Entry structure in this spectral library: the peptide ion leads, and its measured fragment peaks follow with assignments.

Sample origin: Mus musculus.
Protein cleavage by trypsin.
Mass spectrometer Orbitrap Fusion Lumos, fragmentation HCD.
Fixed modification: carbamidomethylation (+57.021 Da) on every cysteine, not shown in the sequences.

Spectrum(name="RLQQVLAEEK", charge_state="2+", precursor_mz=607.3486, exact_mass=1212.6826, msms=[(129.102, 100.0, "y1-18"), (938.546, 72.0, "b8"), (173.492, 62.1), (147.112, 61.7, "y1"), (809.501, 52.3, "b7"), (258.143, 51.1, "y2-18"), (523.278, 43.2), (276.156, 41.1, "y2"), (738.462, 39.9, "b6"), (1067.590, 37.6, "b9"), (294.181, 36.4), (210.024, 35.2), (625.377, 34.5, "b5"), (387.190, 30.2, "y3-18"), (149.461, 28.0), (500.756, 26.3), (526.310, 24.6, "b4"), (175.118, 23.6), (178.053, 23.0), (130.086, 22.6, "y1-17"), (775.389, 22.4), (598.840, 22.3, "prec-17^2"), (811.453, 21.6), (235.118, 21.3), (599.319, 21.3), (644.371, 21.1), (149.473, 18.7), (240.134, 18.6), (474.756, 18.0), (225.042, 17.5), (910.548, 17.4, "a8"), (1101.455, 17.0), (226.118, 16.5), (599.805, 16.4), (781.504, 15.5, "a7"), (1039.590, 15.3, "y9-18"), (299.145, 14.9), (967.389, 14.8), (409.210, 13.7), (710.473, 13.6, "a6"), (246.156, 13.1), (476.234, 13.0, "y4"), (149.451, 12.9), (381.214, 12.8), (1081.456, 12.6), (291.043, 12.5), (495.192, 12.2), (211.009, 12.2), (235.144, 12.1), (1193.651, 11.8), (239.093, 10.8), (231.327, 10.3), (395.046, 10.3), (149.482, 10.1), (336.613, 9.8), (163.179, 9.8), (227.101, 9.6), (157.109, 9.5), (284.581, 9.5), (136.580, 8.6), (163.263, 8.4), (124.276, 7.8)])
Confidence: very high